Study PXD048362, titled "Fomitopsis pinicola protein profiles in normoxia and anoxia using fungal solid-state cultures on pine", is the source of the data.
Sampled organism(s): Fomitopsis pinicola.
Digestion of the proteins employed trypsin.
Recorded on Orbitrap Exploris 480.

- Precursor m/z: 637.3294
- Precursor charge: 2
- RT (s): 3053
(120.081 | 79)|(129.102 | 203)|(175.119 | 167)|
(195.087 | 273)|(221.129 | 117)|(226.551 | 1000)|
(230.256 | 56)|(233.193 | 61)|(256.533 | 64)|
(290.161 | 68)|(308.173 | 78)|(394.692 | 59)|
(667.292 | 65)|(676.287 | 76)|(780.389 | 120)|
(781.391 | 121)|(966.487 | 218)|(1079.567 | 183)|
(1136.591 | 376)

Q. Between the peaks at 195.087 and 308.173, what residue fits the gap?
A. Taking the difference yields 113.086, in agreement with leucine or isoleucine (L/I), residue mass 113.084.

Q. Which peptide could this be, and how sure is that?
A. HGLSVLEFSER
How sure: 99%

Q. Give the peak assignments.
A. 175.119 y1+, 780.389 y6+, 966.487 y8+, 1079.567 y9+, 1136.591 y10+, 195.087 b2+, 308.173 b3+, 290.161 b3-H2O+, 120.081 immonium F, 781.391 y6+ iso1

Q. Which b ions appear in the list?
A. b2 and b3.

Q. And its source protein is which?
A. Trehalase (DAEQUDRAFT_694138, A0A165NWF6, Daedalea quercina), residues 421 to 431 (other genes whose proteins hold it: 1).

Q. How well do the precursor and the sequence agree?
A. The computed m/z is 637.3304; the error is therefore -1.6 ppm.